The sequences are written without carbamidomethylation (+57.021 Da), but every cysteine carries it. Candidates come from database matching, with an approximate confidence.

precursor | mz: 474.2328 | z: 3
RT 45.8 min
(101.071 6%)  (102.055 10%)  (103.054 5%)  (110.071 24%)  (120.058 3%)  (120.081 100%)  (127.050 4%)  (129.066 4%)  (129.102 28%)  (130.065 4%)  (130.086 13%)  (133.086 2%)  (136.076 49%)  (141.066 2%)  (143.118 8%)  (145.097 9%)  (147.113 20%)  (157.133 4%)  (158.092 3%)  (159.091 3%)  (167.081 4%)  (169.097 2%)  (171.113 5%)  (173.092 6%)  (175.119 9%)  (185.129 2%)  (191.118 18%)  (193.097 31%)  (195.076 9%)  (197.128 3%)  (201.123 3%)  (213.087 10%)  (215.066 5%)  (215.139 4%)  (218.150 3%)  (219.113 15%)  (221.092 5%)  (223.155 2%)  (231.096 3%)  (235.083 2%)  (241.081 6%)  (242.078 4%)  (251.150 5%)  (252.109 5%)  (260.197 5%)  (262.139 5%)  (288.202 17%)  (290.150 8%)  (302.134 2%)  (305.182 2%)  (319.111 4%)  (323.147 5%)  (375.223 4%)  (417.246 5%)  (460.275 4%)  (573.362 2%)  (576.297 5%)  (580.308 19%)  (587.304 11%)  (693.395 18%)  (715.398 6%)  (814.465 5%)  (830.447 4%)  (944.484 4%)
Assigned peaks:
m/z 175.119: y1 +R
m/z 288.202: y2 +L
m/z 417.246: y3 +E
m/z 580.308: y4 +Y
m/z 693.395: y5 +L
m/z 830.447: y6 +H
m/z 944.484: y7 +N
m/z 158.092: y1-NH3
m/z 241.081: b2-H2O
m/z 102.055: a1
m/z 231.096: a2
m/z 191.118: internal FA-CO
m/z 219.113: internal FA
m/z 223.155: internal HL-CO
m/z 251.150: internal HL
m/z 252.109: internal NH
m/z 323.147: internal ANH
m/z 110.071: immonium H
m/z 120.081: immonium F
m/z 136.076: immonium Y
Suggested sequence: EEFANHLYELR, 99%
Molecular formula: C64H93N17O20
Precursor mass error: -1.2 ppm
Matched intensity: 54%
Measured neutral mass: 1419.677 Da

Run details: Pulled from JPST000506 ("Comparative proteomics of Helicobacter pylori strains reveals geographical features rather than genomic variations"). Sample conditions: organism: Helicobacter pylori. The peptides come from proteins digested with trypsin.